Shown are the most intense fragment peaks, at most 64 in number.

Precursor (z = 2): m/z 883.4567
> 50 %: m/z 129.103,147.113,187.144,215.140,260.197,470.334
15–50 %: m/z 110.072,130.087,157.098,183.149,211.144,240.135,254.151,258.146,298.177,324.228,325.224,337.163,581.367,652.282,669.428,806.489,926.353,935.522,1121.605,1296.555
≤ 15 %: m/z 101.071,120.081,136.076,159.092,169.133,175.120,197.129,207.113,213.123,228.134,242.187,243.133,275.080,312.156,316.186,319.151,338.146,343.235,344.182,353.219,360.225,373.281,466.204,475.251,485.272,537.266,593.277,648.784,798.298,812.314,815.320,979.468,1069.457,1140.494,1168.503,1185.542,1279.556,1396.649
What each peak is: 147.113 y1 | 260.197 y2 | 373.281 y3 | 470.334 y4 | 669.428 y6 | 806.489 y7 | 935.522 y8 | 1121.605 y9 | 157.098 b2 | 258.146 b3 | 485.272 b5 | 1168.503 b10 | 1296.555 b11 | 648.784 b11^2+ | 130.087 y1-NH3 | 242.187 y2-H2O | 581.367 y5-NH3 | 240.135 b3-H2O | 353.219 b4-H2O | 1279.556 b11-NH3 | 129.103 a2 | 183.149 int(PL-CO) | 187.144 int(TL-CO) | 197.129 int(TL-H2O) | 211.144 int(PL) | 215.140 int(TL) | 228.134 int(LN) | 275.080 int(NC(+57.02)) | 324.228 int(PLL) | 337.163 int(HAQ) | 338.146 int(EHA) | 466.204 int(EHAQ) | 101.071 Imm-Q | 110.072 Imm-H | 159.092 Imm-W
Proposed sequence: VGTLNC(+57.02)WEHAQPLLK - near certain
Mods: carbamidomethylation on C6
Chemical formula: C79H124N22O22S
Explained intensity: 76%
Bond coverage: 12 of 14
Protein: Arylacetonitrilase (B23G1.100, V5IPE4)
Position in protein: 162-176
Taxon: Neurospora crassa
Precursor neutral mass: 1764.899 Da
Order not shown by the fragments: V1-G2, L4-N5

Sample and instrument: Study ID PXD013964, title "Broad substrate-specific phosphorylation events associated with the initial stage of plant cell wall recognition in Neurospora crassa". The sample originates from Neurospora crassa. Recorded for this sample: strain: FGSC 2489; genotype: wild type; medium: Vogel's salts, pre-grown on 2% sucrose; treatment: D-galacturonic acid + L-rhamnose; dose: 1 mM each; time: 2 minute. Enzyme: trypsin. MS/MS acquired on Q Exactive.